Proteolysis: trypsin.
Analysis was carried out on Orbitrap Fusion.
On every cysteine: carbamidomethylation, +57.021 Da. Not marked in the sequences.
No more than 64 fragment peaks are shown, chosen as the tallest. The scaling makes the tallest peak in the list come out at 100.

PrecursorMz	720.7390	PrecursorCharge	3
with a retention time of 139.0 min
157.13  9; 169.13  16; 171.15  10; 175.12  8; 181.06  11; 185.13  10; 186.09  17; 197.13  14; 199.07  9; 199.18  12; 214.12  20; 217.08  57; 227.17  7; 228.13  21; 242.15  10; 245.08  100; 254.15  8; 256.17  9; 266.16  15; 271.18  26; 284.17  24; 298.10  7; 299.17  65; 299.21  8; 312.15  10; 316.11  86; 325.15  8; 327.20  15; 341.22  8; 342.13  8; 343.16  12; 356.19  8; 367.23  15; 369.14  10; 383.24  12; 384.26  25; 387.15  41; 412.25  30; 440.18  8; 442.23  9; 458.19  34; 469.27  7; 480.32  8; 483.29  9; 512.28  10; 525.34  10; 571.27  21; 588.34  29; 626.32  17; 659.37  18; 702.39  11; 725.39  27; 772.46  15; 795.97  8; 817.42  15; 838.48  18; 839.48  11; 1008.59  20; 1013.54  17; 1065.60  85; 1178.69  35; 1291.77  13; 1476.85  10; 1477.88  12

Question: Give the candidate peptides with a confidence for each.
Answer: {"DEAAALIGGALLGGLIVNEVHK": "firm"}

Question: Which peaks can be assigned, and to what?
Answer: 245.08 [b2] | 316.11 [b3] | 1065.60 [y10] | 299.17 [internal-IGGA] | 217.08 [a2] | 387.15 [b4] | 1178.69 [y11] | 458.19 [b5] | 725.39 [y6] | 284.17 [y2] | 228.13 [internal-IGG] | 571.27 [b6] | 214.12 [internal-VN] | 1008.59 [y9] | 838.48 [y7] | 186.09 [internal-GGA] | 626.32 [y5] | 327.20 [internal-IVN] | 266.16 [y2-H2O] | 1291.77 [y12] | 383.24 [y3] | 343.16 [internal-VNE] | 199.18 [internal-LI-CO] | 512.28 [y4] | 1476.85 [y15] | 242.15 [internal-GAL] | 369.14 [b4-H2O] | 185.13 [internal-AL] | 157.13 [internal-AL-CO] | 256.17 [internal-AAL] | 442.23 [internal-VNEV] | 341.22 [internal-LIGG] | 440.18 [b5-H2O] | 325.15 [internal-VNE-H2O] | 298.10 [b3-H2O] | 227.17 [internal-LI]

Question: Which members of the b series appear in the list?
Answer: b2, b3, b4, b5 and b6.

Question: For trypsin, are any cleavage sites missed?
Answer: Zero missed sites.

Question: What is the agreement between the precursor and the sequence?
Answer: Theory gives m/z 720.7389; the error is then +0.1 ppm.